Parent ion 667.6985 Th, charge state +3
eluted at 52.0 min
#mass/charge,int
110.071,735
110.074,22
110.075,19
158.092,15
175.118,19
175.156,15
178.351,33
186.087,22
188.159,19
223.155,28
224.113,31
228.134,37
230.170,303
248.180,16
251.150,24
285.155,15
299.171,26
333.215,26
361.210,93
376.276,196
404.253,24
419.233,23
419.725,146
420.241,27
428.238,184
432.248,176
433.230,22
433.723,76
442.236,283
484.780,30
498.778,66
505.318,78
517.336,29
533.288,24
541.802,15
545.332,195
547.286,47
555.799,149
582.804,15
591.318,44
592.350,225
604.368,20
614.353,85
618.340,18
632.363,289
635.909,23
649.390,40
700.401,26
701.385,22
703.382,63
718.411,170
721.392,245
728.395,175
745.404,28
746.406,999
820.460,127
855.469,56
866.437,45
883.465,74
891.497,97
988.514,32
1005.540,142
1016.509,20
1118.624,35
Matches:
1. [TMT6plex]-MALSNHLNAVESEK[TMT6plex], probability 0.99
Mods: a TMT 6/10/11-plex tag on the N-terminus and a TMT 6/10/11-plex tag on K14; Chemical formula: C80[13C]8H147N21[15N]2O27S; Monoisotopic mass: 2000.0767 Da; Explained intensity: 88%; Bond coverage: 13 of 13; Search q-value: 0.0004; Specificity: one end was not made by the enzyme; Stretches of unproven order: none
Fragment assignments: y1 +K[TMT6plex] at 376.276; y2 +E at 505.318; y3 +S at 592.350; y4 +E at 721.392; y5 +V at 820.460; y6 +A at 891.497; y7 +N at 1005.540; y8 +L at 1118.624; b1 +[TMT6plex]-M at 361.210; b2 +A at 432.248; b3 +L at 545.332; b4 +S at 632.363; b5 +N at 746.406; b6 +H at 883.465; b6^2 at 442.236; b7^2 +L at 498.778; b8^2 +N at 555.799; b9^2 +A at 591.318; y4-H2O at 703.382; y7-NH3 at 988.514; b4-H2O at 614.353; b5-H2O at 728.395; b6-NH3 at 866.437; b6-H2O^2 at 433.230; b6-NH3^2 at 433.723; b8-NH3^2 at 547.286; b9-NH3^2 at 582.804; a1 at 333.215; a2 at 404.253; a3 at 517.336; a4 at 604.368; a5 at 718.411; a6 at 855.469; int(NA-CO) at 158.092; int(NA) at 186.087; int(HL-CO) at 223.155; int(LN) at 228.134; int(HL) at 251.150; int(NAV) at 285.155; int(LNA) at 299.171; imm. H at 110.071; tag ion at 230.170

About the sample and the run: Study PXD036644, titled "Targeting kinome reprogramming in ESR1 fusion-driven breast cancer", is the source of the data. Organisms in this study: Homo sapiens and Mus musculus. Protease: trypsin. The measurements used LTQ Orbitrap as the mass spectrometer and HCD for fragmentation.